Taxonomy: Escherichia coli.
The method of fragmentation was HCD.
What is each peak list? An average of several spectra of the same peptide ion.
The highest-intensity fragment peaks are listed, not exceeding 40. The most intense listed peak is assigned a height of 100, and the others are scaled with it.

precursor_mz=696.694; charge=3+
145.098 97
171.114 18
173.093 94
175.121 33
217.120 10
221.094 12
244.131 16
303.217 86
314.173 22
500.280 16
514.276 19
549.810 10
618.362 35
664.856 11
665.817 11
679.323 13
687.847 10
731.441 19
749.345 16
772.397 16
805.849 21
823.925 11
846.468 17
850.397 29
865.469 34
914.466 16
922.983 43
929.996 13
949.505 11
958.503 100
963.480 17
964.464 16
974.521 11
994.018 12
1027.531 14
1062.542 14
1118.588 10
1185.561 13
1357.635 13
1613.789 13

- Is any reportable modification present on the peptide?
  Affirmative: deamidation on N15.

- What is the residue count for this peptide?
  A total of 21 residues.

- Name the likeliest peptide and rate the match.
  TAADSGRLPTGSGAN(+0.98)ISIDKR [99%]

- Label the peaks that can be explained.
  175.12 y1 | 303.22 y2 | 618.36 y5 | 731.44 y6 | 846.47 y7 | 974.52 y9 | 1118.59 y11 | 865.47 y17^2 | 922.98 y18^2 | 958.50 y19^2 | 994.02 y20^2 | 173.09 b2 | 244.13 b3 | 772.40 b8 | 1027.53 b11 | 1357.64 b15 | 679.32 b15^2 | 914.47 y18-NH3^2 | 949.51 y19-H2O^2 | 145.10 a2

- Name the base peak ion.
  The peak at m/z 958.503 belongs to y19^2, i.e. the last 19 residues (ADSGRLPTGSGANISIDKR), charge 2+.

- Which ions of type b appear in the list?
  b2, b3, b8, b11 and b15.

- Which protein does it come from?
  4-diphosphocytidyl-2-C-methyl-D-erythritol kinase (ispE, P62615), residues 77 to 97.

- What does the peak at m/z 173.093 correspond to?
  The ion at m/z 173.093 is b2, corresponding to the first 2 residues (TA), charge 1+.